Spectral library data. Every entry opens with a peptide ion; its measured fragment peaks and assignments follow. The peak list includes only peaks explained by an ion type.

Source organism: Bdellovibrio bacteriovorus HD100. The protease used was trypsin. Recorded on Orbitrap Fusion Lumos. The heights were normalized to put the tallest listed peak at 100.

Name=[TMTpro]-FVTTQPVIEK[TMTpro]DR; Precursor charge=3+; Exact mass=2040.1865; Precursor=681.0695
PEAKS
290.146 7 <y2>
305.214 17 <intact tag>
361.729 10 <y3(2+)>
424.290 11 <a1>
452.283 50 <b1>
551.351 38 <b2>
580.852 21 <y7(2+)>
634.390 11 <b3-H2O>
652.399 25 <b3>
675.399 10 <parent-NH3(3+)>
695.403 8 <y9(2+)>
722.453 10 <y3>
735.438 10 <b4-H2O>
745.931 9 <y10(2+)>
746.429 9 <y10(2+) M+1>
753.446 18 <b4>
795.464 9 <y11(2+)>
795.963 12 <y11(2+) M+1>
851.488 15 <y4>
863.496 7 <b5-H2O>
881.505 32 <b5>
964.574 17 <y5>
1063.644 8 <y6>
1143.672 9 <y7-NH3>
1160.697 100 <y7>
1271.735 7 <y8-NH3>
1288.754 16 <y8>
1389.805 15 <y9>
1390.799 19 <y9 M+1>
1490.852 28 <y10>
1589.922 12 <y11>
Confidence: near certain